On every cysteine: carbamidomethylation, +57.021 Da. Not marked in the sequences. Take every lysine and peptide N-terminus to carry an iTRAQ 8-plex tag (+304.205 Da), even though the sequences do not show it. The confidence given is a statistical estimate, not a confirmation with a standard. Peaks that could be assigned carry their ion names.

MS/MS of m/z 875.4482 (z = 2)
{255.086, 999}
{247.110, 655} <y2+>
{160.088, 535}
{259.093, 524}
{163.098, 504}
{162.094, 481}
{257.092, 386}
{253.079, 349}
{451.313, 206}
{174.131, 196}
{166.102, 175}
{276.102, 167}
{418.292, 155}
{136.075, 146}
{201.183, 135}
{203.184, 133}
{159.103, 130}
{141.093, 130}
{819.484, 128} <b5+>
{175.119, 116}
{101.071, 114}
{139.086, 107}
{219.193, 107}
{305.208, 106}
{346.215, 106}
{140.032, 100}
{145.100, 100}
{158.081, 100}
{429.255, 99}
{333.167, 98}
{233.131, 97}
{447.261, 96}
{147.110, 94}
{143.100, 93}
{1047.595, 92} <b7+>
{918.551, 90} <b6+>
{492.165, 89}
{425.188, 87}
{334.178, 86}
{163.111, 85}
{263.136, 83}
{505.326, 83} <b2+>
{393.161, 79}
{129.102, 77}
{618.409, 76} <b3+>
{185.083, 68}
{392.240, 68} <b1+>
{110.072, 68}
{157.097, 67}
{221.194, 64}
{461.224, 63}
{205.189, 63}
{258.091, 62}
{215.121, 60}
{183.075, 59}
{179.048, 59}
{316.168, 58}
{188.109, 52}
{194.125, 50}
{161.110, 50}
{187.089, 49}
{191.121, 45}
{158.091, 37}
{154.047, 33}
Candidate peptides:
1. SLLSNVEGDNAVPM 70%
2. none of these 30%
Observed mass: 1748.882 Da

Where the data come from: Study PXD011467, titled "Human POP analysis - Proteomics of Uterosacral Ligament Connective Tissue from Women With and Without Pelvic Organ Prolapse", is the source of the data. The sample comes from Homo sapiens. Recorded for this sample: material: uterosacral ligament connective tissue. Proteins were proteolysed with trypsin. Instrument for these spectra: Q Exactive.